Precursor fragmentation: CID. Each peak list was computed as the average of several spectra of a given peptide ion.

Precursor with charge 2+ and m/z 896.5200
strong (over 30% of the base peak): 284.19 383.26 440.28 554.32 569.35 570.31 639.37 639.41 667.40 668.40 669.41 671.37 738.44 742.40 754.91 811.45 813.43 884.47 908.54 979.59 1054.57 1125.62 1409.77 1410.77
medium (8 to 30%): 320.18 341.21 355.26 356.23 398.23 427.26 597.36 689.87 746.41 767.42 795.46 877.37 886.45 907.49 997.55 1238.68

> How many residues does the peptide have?
Residues: 20.

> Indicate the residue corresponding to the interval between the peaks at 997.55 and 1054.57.
The interval measures 57.02 and matches glycine (G), residue mass 57.02.

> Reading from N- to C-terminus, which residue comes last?
Leucine or isoleucine, symbol L/I.

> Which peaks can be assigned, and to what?
320.18: y3; 570.31: y5; 671.37: y6; 742.40: y7; 813.43: y8; 884.47: y9; 997.55: y10; 1054.57: y11; 1125.62: y12; 1238.68: y13; 1409.77: y16; 754.91: y17++; 811.45: y18++; 284.19: b3; 383.26: b4; 440.28: b5; 554.32: b7; 667.40: b8; 738.44: b9; 795.46: b10; 908.54: b11; 979.59: b12; 639.37: y14-H2O++; 355.26: a4; 639.41: a8; 668.40: b8 isotope; 1410.77: y16 isotope

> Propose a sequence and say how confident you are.
AVIVGGGLAGLAAATHLTSL
Certainty: confident, 99%

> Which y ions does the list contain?
y3, y5, y6, y7, y8, y9, y10, y11, y12, y13, y16, y17 and y18.

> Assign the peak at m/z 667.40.
The ion b8 gives the peak at m/z 667.40; it corresponds to the first 8 residues (AVIVGGGL), charge 1+.

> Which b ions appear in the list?
b3, b4, b5, b7, b8, b9, b10, b11 and b12.